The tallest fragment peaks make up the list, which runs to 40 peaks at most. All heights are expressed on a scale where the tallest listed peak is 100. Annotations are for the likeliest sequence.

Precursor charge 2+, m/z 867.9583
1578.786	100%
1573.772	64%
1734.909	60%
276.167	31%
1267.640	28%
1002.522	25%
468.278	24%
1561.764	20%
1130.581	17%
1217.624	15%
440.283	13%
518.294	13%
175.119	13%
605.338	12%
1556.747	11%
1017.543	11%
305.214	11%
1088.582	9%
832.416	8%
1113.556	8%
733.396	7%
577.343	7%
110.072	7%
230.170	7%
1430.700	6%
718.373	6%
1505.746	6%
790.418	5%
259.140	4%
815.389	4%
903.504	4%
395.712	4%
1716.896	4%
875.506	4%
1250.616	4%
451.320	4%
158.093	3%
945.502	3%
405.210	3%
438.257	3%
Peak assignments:
m/z 110.072: imm H
m/z 158.093: y1-NH3
m/z 175.119: y1
m/z 259.140: y2-NH3
m/z 276.167: y2
m/z 305.214: whole tag
m/z 405.210: y3
m/z 440.283: a1
m/z 468.278: b1
m/z 518.294: y4
m/z 577.343: a2
m/z 605.338: b2
m/z 718.373: y6
m/z 733.396: b3
m/z 790.418: b4
m/z 815.389: y7-NH3
m/z 832.416: y7
m/z 875.506: a5
m/z 903.504: b5
m/z 945.502: y8
m/z 1002.522: y9
m/z 1017.543: b6
m/z 1088.582: b7
m/z 1113.556: y10-NH3
m/z 1130.581: y10
m/z 1217.624: b8
m/z 1250.616: y11-NH3
m/z 1267.640: y11
m/z 1734.909: precursor
Top hit: (tmtpro)-YHQGINAEIETR - confident
Modified residues: a TMTpro tag on the N-terminus | Backbone bonds with an ion: 11 of 11 | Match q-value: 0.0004 | From protein: Spectrin beta chain, erythrocytic (SPTB, P11277) | Residues: 1944-1955 | Measured neutral mass: 1733.902 Da | Residues the ladder does not order: none

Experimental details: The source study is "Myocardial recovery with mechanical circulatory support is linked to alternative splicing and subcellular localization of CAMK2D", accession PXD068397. The analysed material came from Homo sapiens. For digestion, trypsin was used. Spectra from Q Exactive HF-X. Fragment m/z values are singly charged equivalents where a charge could be assigned, and as recorded otherwise.